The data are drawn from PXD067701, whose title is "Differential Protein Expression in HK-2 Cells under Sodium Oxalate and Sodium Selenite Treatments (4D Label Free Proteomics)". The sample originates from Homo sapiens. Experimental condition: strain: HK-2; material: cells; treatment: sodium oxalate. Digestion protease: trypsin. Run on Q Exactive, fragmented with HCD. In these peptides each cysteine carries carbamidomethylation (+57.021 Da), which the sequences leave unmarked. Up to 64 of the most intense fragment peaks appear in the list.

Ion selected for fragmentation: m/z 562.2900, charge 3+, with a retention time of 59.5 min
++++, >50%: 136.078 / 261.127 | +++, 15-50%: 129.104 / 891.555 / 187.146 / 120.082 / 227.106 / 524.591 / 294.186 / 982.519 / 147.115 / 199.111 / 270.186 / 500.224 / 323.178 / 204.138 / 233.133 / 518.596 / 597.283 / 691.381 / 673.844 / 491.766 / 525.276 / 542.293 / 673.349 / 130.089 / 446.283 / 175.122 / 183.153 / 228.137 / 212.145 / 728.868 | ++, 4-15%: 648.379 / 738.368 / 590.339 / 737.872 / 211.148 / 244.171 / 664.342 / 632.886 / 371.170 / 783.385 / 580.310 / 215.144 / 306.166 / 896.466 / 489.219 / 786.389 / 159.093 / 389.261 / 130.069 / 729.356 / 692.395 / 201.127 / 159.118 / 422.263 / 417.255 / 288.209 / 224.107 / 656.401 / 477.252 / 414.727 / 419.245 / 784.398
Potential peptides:
1) LPEFDTPGHTLSWGK - confident
Modified residues: none
Elemental formula: C78H113N19O23
Calculated monoisotopic mass: 1683.8257 Da
Bond coverage: 10 of 14
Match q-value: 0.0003
From protein: Beta-hexosaminidase subunit beta (HEXB, P07686)
Protein's organism: Homo sapiens
Specificity: one end was not made by the enzyme
Matched peaks: 147.115 (y1), 204.138 (y2), 477.252 (y4), 590.339 (y5), 691.381 (y6), 414.727 (y7^2), 982.519 (y9), 491.766 (y9^2), 542.293 (y10^2), 786.389 (y14^2), 524.591 (y14^3), 211.148 (b2), 129.104 (y1-H2O), 130.089 (y1-NH3), 664.342 (y12-H2O^2), 729.356 (y13-NH3^2), 183.153 (a2), 120.082 (F immonium), 159.093 (W immonium)